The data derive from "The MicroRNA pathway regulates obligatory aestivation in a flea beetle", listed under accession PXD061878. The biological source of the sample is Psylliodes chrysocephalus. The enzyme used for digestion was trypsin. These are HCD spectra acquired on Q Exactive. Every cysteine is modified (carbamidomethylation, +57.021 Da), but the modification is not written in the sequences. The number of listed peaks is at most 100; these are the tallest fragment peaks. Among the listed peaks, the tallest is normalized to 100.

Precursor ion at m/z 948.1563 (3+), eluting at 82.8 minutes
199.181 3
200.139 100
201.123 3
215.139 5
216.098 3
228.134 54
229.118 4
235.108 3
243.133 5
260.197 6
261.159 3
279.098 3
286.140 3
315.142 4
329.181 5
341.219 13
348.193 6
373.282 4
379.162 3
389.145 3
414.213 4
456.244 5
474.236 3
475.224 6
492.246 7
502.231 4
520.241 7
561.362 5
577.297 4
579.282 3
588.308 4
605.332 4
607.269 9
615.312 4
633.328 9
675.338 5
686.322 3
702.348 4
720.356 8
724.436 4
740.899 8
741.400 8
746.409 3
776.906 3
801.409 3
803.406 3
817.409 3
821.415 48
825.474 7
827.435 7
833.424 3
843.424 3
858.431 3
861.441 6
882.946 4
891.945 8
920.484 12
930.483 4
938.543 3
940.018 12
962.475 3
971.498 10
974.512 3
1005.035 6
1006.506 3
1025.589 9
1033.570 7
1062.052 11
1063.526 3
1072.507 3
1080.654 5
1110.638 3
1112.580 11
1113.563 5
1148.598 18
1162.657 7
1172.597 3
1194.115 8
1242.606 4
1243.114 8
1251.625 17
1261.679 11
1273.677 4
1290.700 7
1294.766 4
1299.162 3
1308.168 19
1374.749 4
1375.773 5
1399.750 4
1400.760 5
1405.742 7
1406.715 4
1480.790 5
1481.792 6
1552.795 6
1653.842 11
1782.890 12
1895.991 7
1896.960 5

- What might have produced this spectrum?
  NIIDYTNLLETFDQHSLTYSTLLK (near certain)

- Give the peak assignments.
  200.139 a2 | 228.134 b2 | 1308.168 y22 2+ | 1251.625 y21 2+ | 341.219 b3 | 1782.890 y15 | 1112.580 y19 2+ | 1653.842 y14 | 1062.052 y18 2+ | 1025.589 y9 | 891.945 y15 2+ | 1194.115 y20 2+ | 720.356 b6 | 1243.114 y21-NH3 2+ | 1895.991 y16 | 827.435 y14 2+ | 825.474 y7 | 1405.742 y12 | 492.246 internal YTNL | 1162.657 y10 | 1290.700 y11 | 1005.035 y17 2+ | 1552.795 y13 | 260.197 y2 | 456.244 b4 | 243.133 internal LE | 561.362 y5 | 215.139 internal LT | 329.181 internal TNL | 373.282 y3 | 1242.606 y21-H2O 2+ | 882.946 y15-H2O 2+ | 1273.677 y11-NH3 | 229.118 internal ID | 702.348 b6-H2O | 1299.162 y22-H2O 2+ | 201.123 internal SL | 216.098 internal TN | 776.906 y13 2+ | 1172.597 b10-NH3 | 379.162 internal YTN | 279.098 internal DY

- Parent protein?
  Multifunctional protein CAD (PSYICH_LOCUS15365, A0A9P0GNE8), residues 846 to 869.